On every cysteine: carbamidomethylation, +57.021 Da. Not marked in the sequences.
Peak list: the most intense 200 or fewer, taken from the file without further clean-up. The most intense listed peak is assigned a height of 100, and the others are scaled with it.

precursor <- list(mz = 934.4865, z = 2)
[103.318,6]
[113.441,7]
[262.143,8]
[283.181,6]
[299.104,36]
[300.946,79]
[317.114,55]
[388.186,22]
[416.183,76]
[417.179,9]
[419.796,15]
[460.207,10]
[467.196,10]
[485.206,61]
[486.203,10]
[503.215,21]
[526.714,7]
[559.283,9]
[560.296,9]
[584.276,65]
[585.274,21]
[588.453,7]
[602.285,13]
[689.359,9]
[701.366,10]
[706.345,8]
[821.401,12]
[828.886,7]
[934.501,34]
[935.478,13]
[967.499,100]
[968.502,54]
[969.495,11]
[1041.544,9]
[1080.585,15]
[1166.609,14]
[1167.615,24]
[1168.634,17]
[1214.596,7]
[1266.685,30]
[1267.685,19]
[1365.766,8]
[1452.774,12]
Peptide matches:
1) [Carbamyl]-GTDVSVVSIPSFNLFDK (confidence 0.90)
PTMs: carbamylation on the N-terminus
Chemical formula: C84H130N20O28
Share of listed intensity explained: 66%
Neutral mass: 1866.958 Da
Annotated peaks: y8 967.50, b4 416.18, b6-H2O 584.28, b5-H2O 485.21, b3 317.11, y8+i 968.50, b3-H2O 299.10, y11 1266.69, y10 1167.62, a4 388.19, b5 503.22, b6-H2O+i 585.27, y11+i 1267.69, y9 1080.59, b6 602.29, y13 1452.77, y2 262.14, y12 1365.77

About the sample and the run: Sample conditions: material: bacterial cells; medium: meat simulation medium; time: exponential growth phase. Enzymatic digestion was performed using trypsin. Tandem mass spectra were obtained on Q Exactive HF-X by means of HCD fragmentation.